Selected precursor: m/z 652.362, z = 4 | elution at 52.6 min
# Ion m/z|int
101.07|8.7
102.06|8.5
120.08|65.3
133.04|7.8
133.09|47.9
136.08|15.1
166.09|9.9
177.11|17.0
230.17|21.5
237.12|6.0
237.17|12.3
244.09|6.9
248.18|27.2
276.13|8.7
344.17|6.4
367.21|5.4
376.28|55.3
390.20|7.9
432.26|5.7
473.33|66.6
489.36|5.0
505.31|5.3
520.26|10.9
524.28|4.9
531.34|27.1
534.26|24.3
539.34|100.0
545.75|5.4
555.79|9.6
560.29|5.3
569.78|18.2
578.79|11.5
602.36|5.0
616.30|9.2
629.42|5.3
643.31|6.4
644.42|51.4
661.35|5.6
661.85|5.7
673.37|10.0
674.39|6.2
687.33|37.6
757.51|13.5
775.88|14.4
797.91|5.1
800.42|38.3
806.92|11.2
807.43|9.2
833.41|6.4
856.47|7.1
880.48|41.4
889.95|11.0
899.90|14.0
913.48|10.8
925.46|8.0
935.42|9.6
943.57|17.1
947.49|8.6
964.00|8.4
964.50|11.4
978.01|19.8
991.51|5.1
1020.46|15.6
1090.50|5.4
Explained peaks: 376.28 [y1], 539.34 [y2], 775.88 [y11^2+], 889.95 [y13^2+], 925.46 [y14^2+], 432.26 [b2], 531.34 [b3], 644.42 [b4], 943.57 [b7], 102.06 [E immonium], 120.08 [F immonium], 136.08 [Y immonium], 230.17 [cleaved tag]
Putative peptide: (tmt)-TTVLLADINDFGTVNEIYK(tmt) plus a sodium ion in place of a proton (+21.982 Da), site not determined (0.90)

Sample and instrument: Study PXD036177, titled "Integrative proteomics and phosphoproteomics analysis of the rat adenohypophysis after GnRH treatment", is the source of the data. The sample was sourced from Rattus norvegicus. Sample details: material: adenohypophysis; multiplexed conditions: negative control and GnRH (gonadorelin) treated. The proteins had been digested by trypsin. The instrument was Q Exactive HF, and the fragmentation method was HCD.